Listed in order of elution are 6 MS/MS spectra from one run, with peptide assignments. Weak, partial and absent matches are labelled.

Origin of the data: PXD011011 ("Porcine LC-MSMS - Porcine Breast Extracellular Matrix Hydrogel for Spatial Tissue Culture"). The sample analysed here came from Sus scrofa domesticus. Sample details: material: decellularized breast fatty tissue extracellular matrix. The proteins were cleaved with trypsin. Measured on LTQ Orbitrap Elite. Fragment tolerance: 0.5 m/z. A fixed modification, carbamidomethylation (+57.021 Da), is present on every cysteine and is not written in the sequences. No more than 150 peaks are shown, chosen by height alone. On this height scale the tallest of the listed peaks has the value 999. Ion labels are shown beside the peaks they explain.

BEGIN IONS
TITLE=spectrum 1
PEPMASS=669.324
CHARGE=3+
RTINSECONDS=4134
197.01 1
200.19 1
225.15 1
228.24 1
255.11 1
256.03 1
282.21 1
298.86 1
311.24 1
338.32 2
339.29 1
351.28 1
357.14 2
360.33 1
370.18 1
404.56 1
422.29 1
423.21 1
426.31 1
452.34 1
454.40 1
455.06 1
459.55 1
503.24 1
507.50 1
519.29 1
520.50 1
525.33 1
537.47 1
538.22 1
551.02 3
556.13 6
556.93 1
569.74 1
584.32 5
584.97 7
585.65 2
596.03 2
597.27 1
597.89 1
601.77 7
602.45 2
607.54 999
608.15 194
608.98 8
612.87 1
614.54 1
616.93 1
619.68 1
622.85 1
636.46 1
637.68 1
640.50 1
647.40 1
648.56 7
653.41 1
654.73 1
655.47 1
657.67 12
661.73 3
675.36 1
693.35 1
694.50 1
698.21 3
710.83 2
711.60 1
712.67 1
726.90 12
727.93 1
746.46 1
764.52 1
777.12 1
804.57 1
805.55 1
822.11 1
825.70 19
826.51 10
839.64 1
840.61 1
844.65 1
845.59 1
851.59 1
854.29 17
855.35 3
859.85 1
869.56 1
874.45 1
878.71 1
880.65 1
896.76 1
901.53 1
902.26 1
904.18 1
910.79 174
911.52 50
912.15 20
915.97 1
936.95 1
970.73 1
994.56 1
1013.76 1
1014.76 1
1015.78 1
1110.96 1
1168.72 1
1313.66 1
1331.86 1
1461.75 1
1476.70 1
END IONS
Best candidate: unknown

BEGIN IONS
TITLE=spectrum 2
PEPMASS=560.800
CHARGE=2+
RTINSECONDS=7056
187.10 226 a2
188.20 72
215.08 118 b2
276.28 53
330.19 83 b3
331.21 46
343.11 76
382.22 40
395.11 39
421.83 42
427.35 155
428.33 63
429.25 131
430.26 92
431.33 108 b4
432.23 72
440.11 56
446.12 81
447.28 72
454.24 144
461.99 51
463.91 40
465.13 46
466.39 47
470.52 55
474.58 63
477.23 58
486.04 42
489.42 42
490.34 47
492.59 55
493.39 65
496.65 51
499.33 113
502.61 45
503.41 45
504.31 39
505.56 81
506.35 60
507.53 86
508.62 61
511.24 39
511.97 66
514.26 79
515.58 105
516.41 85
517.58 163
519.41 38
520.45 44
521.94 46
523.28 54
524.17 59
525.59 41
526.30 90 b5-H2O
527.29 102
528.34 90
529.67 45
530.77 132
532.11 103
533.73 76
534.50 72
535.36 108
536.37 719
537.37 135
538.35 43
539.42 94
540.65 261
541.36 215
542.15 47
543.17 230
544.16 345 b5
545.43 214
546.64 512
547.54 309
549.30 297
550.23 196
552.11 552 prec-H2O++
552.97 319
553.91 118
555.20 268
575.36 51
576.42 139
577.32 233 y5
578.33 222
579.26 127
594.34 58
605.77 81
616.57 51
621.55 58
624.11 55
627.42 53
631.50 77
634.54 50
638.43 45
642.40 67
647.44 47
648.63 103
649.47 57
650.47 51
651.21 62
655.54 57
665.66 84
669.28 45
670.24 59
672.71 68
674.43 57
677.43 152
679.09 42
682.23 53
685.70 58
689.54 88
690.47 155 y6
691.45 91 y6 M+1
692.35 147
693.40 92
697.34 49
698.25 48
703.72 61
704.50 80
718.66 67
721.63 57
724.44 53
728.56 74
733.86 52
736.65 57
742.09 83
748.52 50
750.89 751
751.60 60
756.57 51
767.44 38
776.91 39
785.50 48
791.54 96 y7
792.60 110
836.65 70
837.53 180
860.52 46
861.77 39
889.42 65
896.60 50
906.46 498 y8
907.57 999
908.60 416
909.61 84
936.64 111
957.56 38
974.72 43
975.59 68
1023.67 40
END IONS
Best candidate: TIDTIADMIK [70%]

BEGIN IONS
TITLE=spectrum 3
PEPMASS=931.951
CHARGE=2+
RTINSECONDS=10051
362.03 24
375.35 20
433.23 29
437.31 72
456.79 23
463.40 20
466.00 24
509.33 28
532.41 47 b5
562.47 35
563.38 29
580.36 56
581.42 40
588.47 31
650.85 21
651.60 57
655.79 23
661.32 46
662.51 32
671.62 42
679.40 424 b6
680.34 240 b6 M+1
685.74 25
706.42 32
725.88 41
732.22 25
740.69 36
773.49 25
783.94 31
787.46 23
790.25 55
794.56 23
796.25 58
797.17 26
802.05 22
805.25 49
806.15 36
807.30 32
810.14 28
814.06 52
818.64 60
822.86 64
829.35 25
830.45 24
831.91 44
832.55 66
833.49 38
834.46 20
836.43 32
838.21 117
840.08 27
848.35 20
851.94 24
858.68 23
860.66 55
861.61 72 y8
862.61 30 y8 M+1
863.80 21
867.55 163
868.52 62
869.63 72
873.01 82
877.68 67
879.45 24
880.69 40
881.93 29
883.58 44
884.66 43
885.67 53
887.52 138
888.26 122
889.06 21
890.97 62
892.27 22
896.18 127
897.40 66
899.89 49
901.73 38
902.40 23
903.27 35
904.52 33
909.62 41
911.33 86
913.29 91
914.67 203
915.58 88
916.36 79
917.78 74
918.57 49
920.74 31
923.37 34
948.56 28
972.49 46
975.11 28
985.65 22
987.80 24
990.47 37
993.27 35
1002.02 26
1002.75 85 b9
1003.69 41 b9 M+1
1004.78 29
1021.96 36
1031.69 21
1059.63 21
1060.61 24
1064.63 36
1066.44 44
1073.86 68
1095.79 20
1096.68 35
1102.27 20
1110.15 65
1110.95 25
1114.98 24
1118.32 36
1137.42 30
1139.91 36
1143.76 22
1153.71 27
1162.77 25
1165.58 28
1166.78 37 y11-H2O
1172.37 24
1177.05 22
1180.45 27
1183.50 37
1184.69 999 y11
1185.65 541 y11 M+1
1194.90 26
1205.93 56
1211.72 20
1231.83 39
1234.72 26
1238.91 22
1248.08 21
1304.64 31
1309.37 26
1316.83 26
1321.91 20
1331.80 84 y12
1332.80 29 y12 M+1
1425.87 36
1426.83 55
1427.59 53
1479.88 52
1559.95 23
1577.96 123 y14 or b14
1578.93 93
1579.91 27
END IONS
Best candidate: AVDVFFPPEAQNDFPVA [99%]

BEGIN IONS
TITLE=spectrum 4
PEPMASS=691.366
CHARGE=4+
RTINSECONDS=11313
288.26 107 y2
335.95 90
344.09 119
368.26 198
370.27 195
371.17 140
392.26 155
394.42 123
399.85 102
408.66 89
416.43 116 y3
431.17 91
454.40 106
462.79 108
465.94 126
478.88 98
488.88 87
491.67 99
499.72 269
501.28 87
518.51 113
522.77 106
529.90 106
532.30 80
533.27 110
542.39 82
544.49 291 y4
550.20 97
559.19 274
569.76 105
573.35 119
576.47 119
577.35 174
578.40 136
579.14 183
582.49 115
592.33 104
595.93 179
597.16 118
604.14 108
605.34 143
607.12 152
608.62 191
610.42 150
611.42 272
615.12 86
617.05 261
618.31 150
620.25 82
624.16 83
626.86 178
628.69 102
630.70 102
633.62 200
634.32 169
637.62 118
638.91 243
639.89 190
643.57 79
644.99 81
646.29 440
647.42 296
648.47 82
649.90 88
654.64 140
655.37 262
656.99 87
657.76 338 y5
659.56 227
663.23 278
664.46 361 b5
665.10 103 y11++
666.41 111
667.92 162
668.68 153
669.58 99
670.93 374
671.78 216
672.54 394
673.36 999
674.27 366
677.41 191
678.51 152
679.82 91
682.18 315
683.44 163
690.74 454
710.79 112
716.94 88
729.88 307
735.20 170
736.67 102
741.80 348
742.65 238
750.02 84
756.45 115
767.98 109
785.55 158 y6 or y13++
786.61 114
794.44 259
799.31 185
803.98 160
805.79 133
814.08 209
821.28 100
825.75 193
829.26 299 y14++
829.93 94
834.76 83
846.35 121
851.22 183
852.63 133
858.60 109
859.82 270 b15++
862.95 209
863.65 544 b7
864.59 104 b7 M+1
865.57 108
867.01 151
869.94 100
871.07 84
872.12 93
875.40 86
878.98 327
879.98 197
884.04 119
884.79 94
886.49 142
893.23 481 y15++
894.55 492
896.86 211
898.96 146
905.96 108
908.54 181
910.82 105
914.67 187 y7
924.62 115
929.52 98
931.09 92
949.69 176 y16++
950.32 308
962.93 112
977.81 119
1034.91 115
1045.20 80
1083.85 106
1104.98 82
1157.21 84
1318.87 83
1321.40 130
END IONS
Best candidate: YCVQLAQIQSQITALEEQLQQIR as its M+2 isotope [95%]

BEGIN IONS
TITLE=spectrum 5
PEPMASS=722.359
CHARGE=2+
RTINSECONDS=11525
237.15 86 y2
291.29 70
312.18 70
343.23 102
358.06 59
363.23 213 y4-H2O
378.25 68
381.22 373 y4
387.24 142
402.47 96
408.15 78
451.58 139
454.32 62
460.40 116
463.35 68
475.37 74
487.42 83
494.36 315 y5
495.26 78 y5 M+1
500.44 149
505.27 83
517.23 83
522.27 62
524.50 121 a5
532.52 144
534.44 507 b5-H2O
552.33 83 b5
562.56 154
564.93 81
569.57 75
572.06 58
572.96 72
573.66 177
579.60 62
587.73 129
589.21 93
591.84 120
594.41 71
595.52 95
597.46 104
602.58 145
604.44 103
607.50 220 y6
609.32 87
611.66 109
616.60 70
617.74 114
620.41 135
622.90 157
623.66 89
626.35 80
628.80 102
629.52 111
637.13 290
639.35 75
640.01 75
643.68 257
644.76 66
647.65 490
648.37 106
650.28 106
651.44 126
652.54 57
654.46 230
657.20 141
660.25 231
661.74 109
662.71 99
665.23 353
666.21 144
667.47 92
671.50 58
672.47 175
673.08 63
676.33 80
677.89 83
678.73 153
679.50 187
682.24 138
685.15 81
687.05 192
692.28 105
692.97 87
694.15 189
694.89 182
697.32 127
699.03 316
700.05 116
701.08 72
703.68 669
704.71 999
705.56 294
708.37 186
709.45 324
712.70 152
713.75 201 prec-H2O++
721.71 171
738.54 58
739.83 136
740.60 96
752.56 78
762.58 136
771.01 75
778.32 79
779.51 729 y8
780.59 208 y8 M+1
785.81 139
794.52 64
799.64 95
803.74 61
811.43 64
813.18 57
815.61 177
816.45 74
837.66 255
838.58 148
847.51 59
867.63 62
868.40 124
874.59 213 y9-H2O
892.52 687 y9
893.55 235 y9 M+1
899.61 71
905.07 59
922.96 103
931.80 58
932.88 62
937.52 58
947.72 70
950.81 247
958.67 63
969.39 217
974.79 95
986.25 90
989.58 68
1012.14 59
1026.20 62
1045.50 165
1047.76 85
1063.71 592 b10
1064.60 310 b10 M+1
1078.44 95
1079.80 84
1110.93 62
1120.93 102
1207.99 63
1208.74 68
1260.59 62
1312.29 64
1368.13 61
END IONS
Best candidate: AFFSVLGDLLGSAM(+15.99) [98%]

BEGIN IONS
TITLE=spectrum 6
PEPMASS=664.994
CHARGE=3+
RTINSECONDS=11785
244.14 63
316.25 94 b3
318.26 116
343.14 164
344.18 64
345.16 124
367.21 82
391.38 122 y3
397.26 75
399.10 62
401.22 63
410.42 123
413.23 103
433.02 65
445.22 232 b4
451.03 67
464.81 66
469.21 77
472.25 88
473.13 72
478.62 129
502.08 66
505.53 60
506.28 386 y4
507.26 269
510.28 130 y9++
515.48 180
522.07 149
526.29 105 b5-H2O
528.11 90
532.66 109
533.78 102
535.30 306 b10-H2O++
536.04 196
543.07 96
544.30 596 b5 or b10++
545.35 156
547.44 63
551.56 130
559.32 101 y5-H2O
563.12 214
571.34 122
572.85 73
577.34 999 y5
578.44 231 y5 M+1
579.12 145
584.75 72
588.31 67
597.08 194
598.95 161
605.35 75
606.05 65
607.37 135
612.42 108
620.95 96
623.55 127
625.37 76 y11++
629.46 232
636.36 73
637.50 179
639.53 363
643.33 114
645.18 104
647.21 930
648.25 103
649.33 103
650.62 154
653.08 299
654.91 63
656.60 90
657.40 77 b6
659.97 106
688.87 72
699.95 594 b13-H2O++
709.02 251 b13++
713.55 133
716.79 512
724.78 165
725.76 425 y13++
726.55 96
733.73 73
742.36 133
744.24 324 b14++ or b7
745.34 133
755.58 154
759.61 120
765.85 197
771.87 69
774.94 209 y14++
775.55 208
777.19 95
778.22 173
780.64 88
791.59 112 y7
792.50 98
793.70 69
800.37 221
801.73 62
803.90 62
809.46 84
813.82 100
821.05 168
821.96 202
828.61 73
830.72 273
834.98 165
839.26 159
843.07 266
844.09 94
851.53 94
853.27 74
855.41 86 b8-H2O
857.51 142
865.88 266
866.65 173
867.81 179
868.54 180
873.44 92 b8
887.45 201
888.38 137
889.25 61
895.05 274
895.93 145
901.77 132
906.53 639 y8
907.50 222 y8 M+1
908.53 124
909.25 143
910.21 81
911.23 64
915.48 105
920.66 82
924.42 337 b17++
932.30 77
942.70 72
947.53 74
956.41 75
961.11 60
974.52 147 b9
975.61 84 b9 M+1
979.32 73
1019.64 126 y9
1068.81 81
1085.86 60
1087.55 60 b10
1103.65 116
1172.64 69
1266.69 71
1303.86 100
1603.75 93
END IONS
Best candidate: DAEEVISQ(+0.98)TIDTIADMIK [95%]